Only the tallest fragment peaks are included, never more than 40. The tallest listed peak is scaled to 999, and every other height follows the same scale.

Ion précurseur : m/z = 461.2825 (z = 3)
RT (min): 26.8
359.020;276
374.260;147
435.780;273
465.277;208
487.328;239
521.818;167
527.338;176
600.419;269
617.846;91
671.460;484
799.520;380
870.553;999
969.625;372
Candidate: INNAVAQALLAKR
Confidence: almost certain
Elemental formula: C60H108N20O17 | Precursor mass error: +4.0 ppm | Explained intensity: 74% | Observed mass: 1380.826 Da | Order not fixed by the main ion series: I1-A4, L10-R13
What each peak is:
359.020;276 <?>
374.260;147 <?>
435.780;273 <y8^2>
465.277;208 <?>
487.328;239 <y4>
521.818;167 <?>
527.338;176 <?>
600.419;269 <y5>
617.846;91 <?>
671.460;484 <y6>
799.520;380 <y7>
870.553;999 <y8>
969.625;372 <y9>

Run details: The sample material stems from Arabidopsis thaliana. The sample: material: rosette leaf, StrepTactin affinity eluate. The proteins had been digested by trypsin. Data acquired on Q Exactive.